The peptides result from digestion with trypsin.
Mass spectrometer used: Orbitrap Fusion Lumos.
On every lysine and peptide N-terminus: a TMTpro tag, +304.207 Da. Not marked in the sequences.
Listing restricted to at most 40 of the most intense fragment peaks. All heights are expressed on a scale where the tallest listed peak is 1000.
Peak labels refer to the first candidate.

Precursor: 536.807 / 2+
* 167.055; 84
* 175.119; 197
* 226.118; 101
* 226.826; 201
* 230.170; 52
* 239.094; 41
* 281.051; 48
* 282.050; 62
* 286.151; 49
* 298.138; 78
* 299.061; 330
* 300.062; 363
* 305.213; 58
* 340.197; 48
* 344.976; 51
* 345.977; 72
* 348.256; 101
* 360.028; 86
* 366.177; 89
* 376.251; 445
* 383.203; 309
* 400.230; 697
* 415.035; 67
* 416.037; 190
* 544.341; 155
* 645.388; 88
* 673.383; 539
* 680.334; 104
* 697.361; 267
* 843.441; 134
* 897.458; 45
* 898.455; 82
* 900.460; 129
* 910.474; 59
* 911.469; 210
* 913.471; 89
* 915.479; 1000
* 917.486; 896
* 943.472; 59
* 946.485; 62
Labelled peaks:
| m/z | ion |
|---|---|
| 175.12 | y1 |
| 286.15 | y2-NH3 |
| 298.14 | int PAE |
| 305.21 | whole tag |
| 348.26 | a1 |
| 376.25 | b1 |
| 383.20 | y3-NH3 |
| 400.23 | y3 |
| 544.34 | b3 |
| 645.39 | a4 |
| 673.38 | b4 |
| 680.33 | y6-NH3 |
| 697.36 | y6 |
Suggested sequence: APAEPQR
Assignment confidence: strong
Modifications: only the fixed ones | Elemental formula: C40[13C]7H78N12[15N]2O14 | Intensity explained: 40% | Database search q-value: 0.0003 | Precursor neutral mass: 1071.599 Da